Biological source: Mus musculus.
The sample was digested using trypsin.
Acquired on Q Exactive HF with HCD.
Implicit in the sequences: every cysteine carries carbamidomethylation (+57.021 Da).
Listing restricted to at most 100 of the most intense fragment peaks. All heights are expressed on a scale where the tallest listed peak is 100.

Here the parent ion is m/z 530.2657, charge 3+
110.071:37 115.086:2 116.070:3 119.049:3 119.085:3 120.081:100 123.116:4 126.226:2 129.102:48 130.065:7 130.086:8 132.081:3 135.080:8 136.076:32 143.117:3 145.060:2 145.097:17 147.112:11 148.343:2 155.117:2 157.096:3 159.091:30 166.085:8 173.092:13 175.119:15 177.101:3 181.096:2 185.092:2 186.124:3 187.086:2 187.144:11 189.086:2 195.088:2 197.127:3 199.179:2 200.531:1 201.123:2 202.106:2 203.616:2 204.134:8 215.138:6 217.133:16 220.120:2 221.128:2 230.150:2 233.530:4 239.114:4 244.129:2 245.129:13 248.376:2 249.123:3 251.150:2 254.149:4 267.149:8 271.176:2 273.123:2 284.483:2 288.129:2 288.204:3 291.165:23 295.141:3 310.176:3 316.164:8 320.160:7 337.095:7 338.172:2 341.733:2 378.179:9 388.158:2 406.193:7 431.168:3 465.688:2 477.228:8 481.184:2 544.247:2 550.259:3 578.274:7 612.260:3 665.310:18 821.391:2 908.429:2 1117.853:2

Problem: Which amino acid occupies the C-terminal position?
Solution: K = lysine.

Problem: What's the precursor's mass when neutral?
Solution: The calculation (m/z − 1.00728) × 3 returns 1587.775 Da.

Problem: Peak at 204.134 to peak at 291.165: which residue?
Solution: They sit 87.031 apart, and that matches serine (S) (residue mass 87.032).

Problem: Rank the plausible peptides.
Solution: TAFFTISGVSTADSGK (confidence 0.99)

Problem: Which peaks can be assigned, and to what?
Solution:
- imm(F), 120.081
- y1-18, 129.102
- y1-17, 130.086
- a2, 145.097
- y1, 147.112
- b2, 173.092
- y2-18, 186.124
- y4-17^2, 195.088
- y2, 204.134
- SGV internal, 244.129
- y3, 291.165
- b3, 320.160
- y4, 406.193
- y5, 477.228
- b5-18, 550.259
- y6, 578.274
- y7, 665.310
- y9, 821.391
- y10, 908.429